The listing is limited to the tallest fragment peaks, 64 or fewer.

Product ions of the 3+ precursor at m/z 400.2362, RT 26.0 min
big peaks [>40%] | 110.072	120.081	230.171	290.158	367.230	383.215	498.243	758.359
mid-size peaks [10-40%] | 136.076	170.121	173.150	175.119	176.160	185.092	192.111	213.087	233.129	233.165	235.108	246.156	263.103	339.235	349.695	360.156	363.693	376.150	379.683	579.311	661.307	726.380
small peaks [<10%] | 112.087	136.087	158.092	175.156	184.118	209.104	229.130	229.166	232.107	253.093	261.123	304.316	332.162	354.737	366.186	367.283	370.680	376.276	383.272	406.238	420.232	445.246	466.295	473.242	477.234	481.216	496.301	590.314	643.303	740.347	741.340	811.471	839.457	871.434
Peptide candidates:
1. [+229.1629]-C[+57.0215]SLLLHAR, near certain, 98%
Chemical formula: C49[13C]4H92N15[15N]O13S | Theoretical neutral mass: 1197.6855 Da | Share of listed intensity explained: 29% | Cleavages seen: 6 of 7 | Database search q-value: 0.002 | Residues whose order the peaks leave open: C1-S2
Ion assignments: 175.119 -> y1, 246.156 -> y2, 383.215 -> y3, 192.111 -> y3^2, 496.301 -> y4, 477.234 -> b2, 590.314 -> b3, 158.092 -> y1-NH3, 229.130 -> y2-NH3, 366.186 -> y3-NH3, 110.072 -> imm H, 112.087 -> imm R-NH3, 230.171 -> intact tag
Likely co-fragmented peptide: [+229.1629]-HPDFLPYDHAR, charge 4, m/z 399.96; its peaks: 498.243 -> y4, 579.311 -> b3, 661.307 -> y5, 726.380 -> b4, 758.359 -> y6, 839.457 -> b5

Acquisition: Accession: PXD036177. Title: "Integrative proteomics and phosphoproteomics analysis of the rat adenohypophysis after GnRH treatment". Sample: Rattus norvegicus. Digest: trypsin. Fragmentation by HCD; spectra measured on Q Exactive HF.